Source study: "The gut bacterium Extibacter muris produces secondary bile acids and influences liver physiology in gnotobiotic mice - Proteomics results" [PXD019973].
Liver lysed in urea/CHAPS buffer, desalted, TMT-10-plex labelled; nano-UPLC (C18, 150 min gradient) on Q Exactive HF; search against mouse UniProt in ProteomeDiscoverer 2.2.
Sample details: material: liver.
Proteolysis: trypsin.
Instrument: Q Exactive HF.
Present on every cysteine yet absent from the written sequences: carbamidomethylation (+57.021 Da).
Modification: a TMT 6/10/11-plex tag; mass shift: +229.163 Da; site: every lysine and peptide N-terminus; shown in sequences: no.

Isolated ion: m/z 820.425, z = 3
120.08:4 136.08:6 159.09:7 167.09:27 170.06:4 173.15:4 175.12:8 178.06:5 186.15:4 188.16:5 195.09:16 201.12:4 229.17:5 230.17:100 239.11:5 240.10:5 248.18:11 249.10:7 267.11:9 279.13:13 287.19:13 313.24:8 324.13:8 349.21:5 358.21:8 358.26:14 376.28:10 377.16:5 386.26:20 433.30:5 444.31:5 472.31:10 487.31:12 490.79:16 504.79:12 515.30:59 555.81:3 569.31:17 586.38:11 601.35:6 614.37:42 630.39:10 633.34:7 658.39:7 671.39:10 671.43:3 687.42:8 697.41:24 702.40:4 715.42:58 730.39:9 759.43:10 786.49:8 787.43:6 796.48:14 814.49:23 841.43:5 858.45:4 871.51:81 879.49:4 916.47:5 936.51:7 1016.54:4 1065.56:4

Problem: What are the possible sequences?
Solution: GVEVTVGHEQEEGGKWPY
Confidence in the match: 0.99
Competing matches: none close

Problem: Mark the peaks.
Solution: 230.17 = intact tag | 871.51 = b7 | 515.30 = b3 | 715.42 = b5 | 614.37 = b4 | 167.09 = internal GH-CO | 697.41 = b5-H2O | 814.49 = b6 | 386.26 = b2 | 569.31 = b9^2 | 195.09 = internal GH | 796.48 = b6-H2O | 358.26 = a2 | 279.13 = y2 | 287.19 = b1 | 487.31 = a3 | 504.79 = b8^2 | 586.38 = a4 | 472.31 = internal GGK | 267.11 = internal HE | 786.49 = a6 | 324.13 = internal GHE | 687.42 = a5 | 159.09 = immonium W | 249.10 = internal HE-H2O | 936.51 = y6 | 658.39 = internal GGKW | 633.34 = b10^2 | 601.35 = internal EGGK | 136.08 = immonium Y | 239.11 = internal HE-CO | 201.12 = internal VT | 879.49 = y5 | 1065.56 = y7

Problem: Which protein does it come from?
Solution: Glutamine amidotransferase-like class 1 domain-containing protein 3, mitochondrial (Gatd3, Q9D172), residues 187 to 204; number of other genes with the same peptide: 1.